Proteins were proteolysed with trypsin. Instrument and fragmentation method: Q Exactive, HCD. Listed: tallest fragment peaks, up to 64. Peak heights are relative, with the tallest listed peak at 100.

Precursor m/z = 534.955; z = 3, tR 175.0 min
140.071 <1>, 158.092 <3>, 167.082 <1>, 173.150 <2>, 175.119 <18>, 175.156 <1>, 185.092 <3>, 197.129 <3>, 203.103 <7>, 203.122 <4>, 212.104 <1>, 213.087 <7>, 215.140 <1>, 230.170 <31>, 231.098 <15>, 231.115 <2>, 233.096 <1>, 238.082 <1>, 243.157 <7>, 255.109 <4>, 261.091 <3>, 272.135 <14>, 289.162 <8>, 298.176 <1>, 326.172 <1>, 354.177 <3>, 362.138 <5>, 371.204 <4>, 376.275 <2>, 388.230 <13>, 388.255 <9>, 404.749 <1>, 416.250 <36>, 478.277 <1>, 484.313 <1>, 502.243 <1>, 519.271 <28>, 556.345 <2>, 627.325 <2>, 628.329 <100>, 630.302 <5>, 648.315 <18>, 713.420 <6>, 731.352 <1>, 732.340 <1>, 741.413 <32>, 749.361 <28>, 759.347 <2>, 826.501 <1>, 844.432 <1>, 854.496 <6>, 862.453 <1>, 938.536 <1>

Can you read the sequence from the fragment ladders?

The precursor sits at m/z 534.955 with charge 3+, so the neutral mass is 1601.843 Da.

Reading the y ions from the C-terminus, with water plus a proton (19.018) as the start:
y1 175.119: +156.101 = R
y2 289.162: +114.043 = N
y3 388.230: +99.068 = V
y4 519.271: +131.041 = M
y5 648.315: +129.044 = E
y6 749.361: +101.046 = T
y7 862.453: +113.092 = L/I
Interval from the last y ion to the full peptide (MH+): 740.40 = a gap of unknown composition

For the b series, read from the N-terminus and start from a proton (1.007):
b1 416.250: +415.243 = W with the terminal +229.16
b3 628.329: +212.079 = possibly D + P (order not shown)
b4 741.413: +113.084 = L/I
b5 854.496: +113.083 = L/I

So far the sequence reads (+229.16)-W[212.079]LLTEMVNR, with masses in place of the unread parts. L stands for leucine or isoleucine, which have the same mass.

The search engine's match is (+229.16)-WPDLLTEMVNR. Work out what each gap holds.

The gap of 212.079 is PD, calculated 212.080.
Calculated mass 1601.844 Da; observed 1601.843 Da.

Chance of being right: 99%
Peak annotations:
m/z 628.329: b3
m/z 416.250: b1
m/z 741.413: b4
m/z 230.170: intact tag
m/z 519.271: y4
m/z 749.361: y6
m/z 648.315: y5
m/z 175.119: y1
m/z 231.098: int(TE)
m/z 272.135: y2-17
m/z 388.230: y3
m/z 388.255: a1
m/z 289.162: y2
m/z 203.103: int(TE-28)
m/z 213.087: int(PD)
m/z 713.420: a4
m/z 854.496: b5
m/z 630.302: y5-18
m/z 362.138: int(TEM)
m/z 371.204: y3-17
m/z 203.122: int(MV-28)
m/z 158.092: y1-17
m/z 185.092: int(PD-28)
m/z 197.129: int(LT-18)
m/z 261.091: int(EM)
m/z 231.115: int(MV)
m/z 502.243: y4-17
m/z 233.096: int(EM-28)
m/z 326.172: int(PDL)
m/z 732.340: y6-17
m/z 862.453: y7
m/z 826.501: a5
m/z 731.352: y6-18
m/z 215.140: int(LT)
m/z 844.432: y7-18